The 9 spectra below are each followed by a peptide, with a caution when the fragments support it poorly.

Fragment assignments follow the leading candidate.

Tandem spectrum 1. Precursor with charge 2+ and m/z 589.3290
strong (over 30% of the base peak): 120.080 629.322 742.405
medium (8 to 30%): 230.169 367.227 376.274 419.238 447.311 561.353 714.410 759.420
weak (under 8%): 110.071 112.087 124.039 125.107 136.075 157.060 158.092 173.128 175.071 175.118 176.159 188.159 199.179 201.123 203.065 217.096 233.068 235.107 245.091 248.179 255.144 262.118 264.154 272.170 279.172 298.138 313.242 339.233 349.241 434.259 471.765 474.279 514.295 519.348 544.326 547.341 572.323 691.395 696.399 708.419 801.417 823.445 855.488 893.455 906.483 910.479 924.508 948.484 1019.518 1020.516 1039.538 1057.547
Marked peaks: {"y1": 175.12, "y2": 272.17, "y3": 419.24, "y7": 801.42, "b2": 434.26, "b3": 547.34, "b5": 759.42, "b6": 906.48, "y1-NH3": 158.09, "y2-NH3": 255.14, "a1": 349.24, "a3": 519.35, "imm R-NH3": 112.09, "imm F": 120.08, "whole tag": 230.17}
Possible peptides:
- (+229.16)-FGLPDFPR 80%

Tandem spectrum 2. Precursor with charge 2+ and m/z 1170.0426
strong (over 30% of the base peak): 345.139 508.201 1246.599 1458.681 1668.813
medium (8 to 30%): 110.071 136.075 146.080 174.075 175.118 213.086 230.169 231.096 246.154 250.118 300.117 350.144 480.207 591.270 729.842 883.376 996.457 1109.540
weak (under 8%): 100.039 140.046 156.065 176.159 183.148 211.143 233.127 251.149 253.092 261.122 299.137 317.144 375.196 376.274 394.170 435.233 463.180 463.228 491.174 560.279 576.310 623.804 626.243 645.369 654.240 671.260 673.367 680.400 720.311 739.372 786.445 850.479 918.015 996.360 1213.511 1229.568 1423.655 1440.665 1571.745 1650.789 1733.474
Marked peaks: no assignments
Possible peptides: no reliable match

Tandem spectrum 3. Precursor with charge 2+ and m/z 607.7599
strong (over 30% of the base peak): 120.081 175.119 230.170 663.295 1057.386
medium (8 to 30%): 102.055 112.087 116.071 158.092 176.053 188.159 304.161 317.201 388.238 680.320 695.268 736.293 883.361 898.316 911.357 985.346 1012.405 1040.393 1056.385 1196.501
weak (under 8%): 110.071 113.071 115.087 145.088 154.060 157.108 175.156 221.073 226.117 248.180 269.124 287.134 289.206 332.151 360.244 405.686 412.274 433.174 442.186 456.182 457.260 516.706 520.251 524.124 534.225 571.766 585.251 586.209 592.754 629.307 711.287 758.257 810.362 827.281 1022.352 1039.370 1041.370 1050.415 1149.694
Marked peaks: no assignments
Possible peptides: unknown

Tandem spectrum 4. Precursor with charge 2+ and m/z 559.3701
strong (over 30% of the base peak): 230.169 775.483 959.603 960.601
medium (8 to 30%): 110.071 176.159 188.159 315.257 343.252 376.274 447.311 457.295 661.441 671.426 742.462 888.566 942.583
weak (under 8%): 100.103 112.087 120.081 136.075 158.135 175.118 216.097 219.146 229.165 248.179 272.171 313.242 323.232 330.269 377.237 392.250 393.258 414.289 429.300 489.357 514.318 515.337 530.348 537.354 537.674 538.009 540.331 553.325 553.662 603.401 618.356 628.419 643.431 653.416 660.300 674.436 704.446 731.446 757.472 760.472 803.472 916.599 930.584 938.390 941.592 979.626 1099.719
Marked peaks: no assignments
Possible peptides: unidentified

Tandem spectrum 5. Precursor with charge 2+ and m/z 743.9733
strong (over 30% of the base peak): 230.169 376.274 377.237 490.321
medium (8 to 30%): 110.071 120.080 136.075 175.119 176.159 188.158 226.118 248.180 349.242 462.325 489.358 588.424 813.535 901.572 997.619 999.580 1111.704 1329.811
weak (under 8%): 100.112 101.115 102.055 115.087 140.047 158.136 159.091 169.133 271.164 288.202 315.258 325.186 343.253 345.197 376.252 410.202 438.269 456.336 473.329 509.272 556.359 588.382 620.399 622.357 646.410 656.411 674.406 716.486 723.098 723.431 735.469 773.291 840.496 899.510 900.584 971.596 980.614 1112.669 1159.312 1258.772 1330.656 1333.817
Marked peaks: {"y1": 376.27, "y2": 489.36, "y3": 588.42, "y4": 716.49, "y5": 813.54, "y7": 997.62, "b1": 377.24, "b2": 490.32, "b4": 674.41, "b6": 899.51, "a1": 349.24, "a2": 462.33, "a4": 646.41, "internal PQ": 226.12, "internal PQV": 325.19, "internal PSPQ": 410.20, "internal PQVI": 438.27, "internal PSPQV": 509.27, "internal PSPQVI": 622.36, "imm F": 120.08, "whole tag": 230.17}
Possible peptides:
- (+229.16)-FLPSPQVIK(+229.16) 98%

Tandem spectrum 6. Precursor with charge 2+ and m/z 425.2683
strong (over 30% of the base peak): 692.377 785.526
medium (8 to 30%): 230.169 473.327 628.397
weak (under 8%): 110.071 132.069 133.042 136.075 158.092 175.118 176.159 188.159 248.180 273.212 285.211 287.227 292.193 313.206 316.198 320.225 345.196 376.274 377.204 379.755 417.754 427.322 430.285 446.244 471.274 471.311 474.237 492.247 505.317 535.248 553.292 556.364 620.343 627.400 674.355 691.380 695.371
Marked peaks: no assignments
Possible peptides: no confident match

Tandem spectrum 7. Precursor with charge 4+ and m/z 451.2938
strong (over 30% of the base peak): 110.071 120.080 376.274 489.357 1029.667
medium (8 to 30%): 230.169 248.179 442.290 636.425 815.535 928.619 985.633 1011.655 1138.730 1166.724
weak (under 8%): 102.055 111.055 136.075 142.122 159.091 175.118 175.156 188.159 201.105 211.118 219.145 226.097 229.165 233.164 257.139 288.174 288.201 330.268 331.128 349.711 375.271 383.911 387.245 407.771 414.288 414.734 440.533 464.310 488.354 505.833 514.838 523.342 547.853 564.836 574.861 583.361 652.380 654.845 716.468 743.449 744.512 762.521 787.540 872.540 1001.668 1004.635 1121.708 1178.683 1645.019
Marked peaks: no assignments
Possible peptides: no peptide assigned

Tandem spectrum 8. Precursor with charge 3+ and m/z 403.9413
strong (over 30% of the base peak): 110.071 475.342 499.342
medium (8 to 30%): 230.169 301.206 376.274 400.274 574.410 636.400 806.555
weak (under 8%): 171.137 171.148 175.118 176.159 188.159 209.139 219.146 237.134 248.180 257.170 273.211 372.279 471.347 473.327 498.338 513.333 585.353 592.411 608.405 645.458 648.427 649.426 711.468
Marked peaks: {"y1": 376.27, "y2": 475.34, "y3": 574.41, "y4": 711.47, "b1": 301.21, "b2": 400.27, "b3": 499.34, "b4": 636.40, "a1": 273.21, "a2": 372.28, "a3": 471.35, "a4": 608.41, "internal VH-CO": 209.14, "internal VH": 237.13, "imm H": 110.07, "whole tag": 230.17}
Possible peptides:
- (+229.16)-AVVHVVK(+229.16) 90%

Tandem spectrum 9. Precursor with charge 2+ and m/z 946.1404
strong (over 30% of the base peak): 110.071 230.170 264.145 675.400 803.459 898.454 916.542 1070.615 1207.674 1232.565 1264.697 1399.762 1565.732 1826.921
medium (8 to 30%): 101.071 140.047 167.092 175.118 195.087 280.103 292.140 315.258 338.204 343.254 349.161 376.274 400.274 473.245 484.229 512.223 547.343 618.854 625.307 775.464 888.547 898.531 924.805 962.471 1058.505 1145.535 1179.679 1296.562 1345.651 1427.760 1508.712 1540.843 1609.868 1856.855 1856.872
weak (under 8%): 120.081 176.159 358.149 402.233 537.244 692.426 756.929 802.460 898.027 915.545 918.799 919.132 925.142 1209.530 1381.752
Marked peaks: no assignments
Possible peptides: not identified

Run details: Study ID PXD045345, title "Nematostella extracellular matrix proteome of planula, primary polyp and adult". Organism(s): Nematostella vectensis. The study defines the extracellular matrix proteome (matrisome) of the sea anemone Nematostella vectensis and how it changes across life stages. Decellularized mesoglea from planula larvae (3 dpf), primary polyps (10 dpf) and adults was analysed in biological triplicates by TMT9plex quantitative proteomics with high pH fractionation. Peptides were produced with trypsin as the protease. The instrument in this experiment was Q Exactive.